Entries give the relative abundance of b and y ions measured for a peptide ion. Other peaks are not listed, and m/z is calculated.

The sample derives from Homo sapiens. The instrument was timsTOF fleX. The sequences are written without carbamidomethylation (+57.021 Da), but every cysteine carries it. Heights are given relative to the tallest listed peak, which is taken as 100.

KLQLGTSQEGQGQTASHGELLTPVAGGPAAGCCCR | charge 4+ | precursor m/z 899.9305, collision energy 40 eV
	504.69=13 y9²⁺
	712.23=16 y5
	854.31=57 y7
	876.44=100 b17²⁺
	951.36=67 y8
	969.47=57 b19²⁺
	991.95=63 y19²⁺
	1008.38=13 y9
	1026.01=52 b20²⁺
	1065.40=53 y10
	1082.55=41 b21²⁺
	1133.08=31 b22²⁺
	1136.44=83 y11

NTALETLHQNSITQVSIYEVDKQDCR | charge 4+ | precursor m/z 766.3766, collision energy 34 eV
	529.26=39 b5
	706.83=13 y11²⁺
	820.39=27 y13²⁺
	821.36=100 y6
	870.91=30 y14²⁺
	880.45=25 b8
	920.43=16 y7
	927.46=41 y15²⁺
	970.97=44 y16²⁺
	1008.51=36 b9
	1027.99=38 y17²⁺
	1049.47=13 y8
	1092.02=14 y18²⁺
	1160.55=36 y19²⁺

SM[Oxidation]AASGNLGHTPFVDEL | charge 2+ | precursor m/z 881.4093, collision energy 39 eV
	748.33=100 b8
	1014.49=26 y9
	1043.46=15 b11
	1127.57=37 y10
	1140.51=45 b12